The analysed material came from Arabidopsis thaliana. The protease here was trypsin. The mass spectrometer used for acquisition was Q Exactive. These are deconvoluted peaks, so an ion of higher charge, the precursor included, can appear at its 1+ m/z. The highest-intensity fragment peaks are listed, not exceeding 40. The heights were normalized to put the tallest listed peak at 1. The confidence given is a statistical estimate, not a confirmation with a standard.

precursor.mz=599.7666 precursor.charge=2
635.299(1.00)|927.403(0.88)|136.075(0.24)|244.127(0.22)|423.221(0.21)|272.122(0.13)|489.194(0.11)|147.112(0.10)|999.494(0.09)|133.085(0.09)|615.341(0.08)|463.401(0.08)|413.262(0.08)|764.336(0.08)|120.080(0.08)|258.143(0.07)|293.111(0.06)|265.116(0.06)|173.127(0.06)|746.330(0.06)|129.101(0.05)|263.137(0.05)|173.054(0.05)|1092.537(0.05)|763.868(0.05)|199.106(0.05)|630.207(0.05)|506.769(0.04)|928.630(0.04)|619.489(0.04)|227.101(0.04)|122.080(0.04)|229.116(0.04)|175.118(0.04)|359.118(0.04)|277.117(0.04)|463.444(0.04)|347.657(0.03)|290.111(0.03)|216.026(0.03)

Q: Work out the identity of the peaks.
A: y1 147.112, y3 423.221, y5 635.299, y6 764.336, y7 927.403, b2 173.054, b3 272.122, y1-H2O 129.101, y2-H2O 258.143, y6-H2O 746.330, a3 244.127, internal EP-CO 199.106, internal EP 227.101, internal VY 263.137, internal YE-CO 265.116, internal FE 277.117, internal YE 293.111, internal EPDF 489.194, Imm-F 120.080, Imm-Y 136.075

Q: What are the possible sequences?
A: DGVYEPDFEK
Estimated confidence: almost certain

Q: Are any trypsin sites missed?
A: Zero.